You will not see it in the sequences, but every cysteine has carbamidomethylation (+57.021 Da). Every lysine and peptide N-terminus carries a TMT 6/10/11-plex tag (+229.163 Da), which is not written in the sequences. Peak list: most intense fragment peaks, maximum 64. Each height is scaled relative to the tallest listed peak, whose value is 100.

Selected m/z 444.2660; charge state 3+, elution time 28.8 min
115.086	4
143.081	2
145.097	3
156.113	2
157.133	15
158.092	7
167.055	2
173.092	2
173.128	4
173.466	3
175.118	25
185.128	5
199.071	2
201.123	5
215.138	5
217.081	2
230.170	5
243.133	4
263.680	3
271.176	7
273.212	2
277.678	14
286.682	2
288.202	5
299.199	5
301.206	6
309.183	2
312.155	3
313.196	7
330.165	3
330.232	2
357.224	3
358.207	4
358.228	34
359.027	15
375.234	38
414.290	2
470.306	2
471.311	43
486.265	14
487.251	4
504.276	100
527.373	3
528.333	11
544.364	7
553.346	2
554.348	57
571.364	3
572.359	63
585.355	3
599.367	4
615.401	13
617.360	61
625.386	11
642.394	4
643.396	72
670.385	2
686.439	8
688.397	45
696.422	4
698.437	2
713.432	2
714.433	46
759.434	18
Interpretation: AGLTAAIESLR
Match confidence: 99%
Modifications: only the fixed ones | Chemical formula: C55[13C]4H104N15[15N]O18 | Calculated monoisotopic mass: 1329.7819 Da | Matched intensity: 89% | Cleavages seen: 10 of 10 | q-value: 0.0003 | Protein's organism: Chaetomium thermophilum | Measured neutral mass: 1329.776 Da
Interpreted peaks:
ion	m/z
int(AA-28)	115.086
int(AA)	143.081
int(TA-28)	145.097
int(AI-28)	157.133
y(1)-17	158.092
int(TA)	173.092
int(SL-28)	173.128
y(1)	175.118
int(AI)	185.128
int(ES-18)	199.071
int(SL)	201.123
int(LT)	215.138
int(ES)	217.081
tag ion	230.170
int(IE)	243.133
y(2)-17	271.176
a(1)	273.212
y(2)	288.202
b(1)	301.206
y(5)^2	309.183
int(IES-18)	312.155
int(IES)	330.165
a(2)	330.232
y(3)-18	357.224
y(3)-17	358.207
b(2)	358.228
y(3)	375.234
b(3)	471.311
y(4)-18	486.265
y(4)-17	487.251
y(4)	504.276
a(4)	544.364
b(4)-18	554.348
b(4)	572.359
a(5)	615.401
y(5)	617.360
b(5)-18	625.386
b(5)	643.396
y(6)-18	670.385
a(6)	686.439
y(6)	688.397
b(6)-18	696.422
b(6)	714.433
y(7)	759.434

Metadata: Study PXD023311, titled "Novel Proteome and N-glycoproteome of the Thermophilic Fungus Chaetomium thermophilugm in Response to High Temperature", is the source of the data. The specimen is from Thermochaetoides thermophila. Sample details: strain: CGMCC 3.17990; material: mycelium; medium: CCM medium; time: 3 days growth; temperature: 30, 50 and 55 °C mixed in one TMT set; fraction: 17. Peptides were generated by digestion with trypsin. Acquisition details: instrument Q Exactive Plus, fragmentation HCD.